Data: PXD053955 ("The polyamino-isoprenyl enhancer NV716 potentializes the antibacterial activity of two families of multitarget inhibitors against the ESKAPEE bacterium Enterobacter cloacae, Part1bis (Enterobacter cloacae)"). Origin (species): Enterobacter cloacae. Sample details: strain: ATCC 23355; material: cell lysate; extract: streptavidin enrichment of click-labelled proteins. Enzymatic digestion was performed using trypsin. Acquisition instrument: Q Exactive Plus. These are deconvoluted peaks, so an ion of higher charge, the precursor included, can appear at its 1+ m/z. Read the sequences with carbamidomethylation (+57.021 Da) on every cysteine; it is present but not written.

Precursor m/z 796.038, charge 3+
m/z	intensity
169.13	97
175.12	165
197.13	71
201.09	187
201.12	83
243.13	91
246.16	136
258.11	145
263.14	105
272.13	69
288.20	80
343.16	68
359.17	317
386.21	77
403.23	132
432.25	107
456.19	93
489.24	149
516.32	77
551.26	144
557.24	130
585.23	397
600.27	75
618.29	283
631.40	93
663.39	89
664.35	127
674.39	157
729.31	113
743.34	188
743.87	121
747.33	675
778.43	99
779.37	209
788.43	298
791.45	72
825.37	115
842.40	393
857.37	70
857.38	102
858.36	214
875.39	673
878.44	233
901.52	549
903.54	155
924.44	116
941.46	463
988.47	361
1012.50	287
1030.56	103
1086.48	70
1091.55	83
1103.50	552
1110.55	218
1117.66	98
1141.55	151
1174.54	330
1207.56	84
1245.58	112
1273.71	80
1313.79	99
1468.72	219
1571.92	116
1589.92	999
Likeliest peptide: LEEQNEVVAEAADLQEENEAR (99%)
PTMs: none; Molecular formula: C97H156N28O42; Calculated monoisotopic mass: 2385.0932 Da; Bonds covered: 14 of 20; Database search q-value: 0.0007; Observed mass: 2385.092 Da
Peak assignments: y1 (175.12), int. AE (201.09), b2 (243.13), y2 (246.16), int. EQ (258.11), int. AEA (272.13), int. NEV (343.16), y4 (489.24), y5 (618.29), y6 (747.33), b7-17 (825.37), b7 (842.40), y7-18 (857.37), y7-17 (858.36), y7 (875.39), b8-17 (924.44), b8 (941.46), y8 (988.47), b9 (1012.50), y9-17 (1086.48), y9 (1103.50), b10 (1141.55), y10 (1174.54), y11 (1245.58)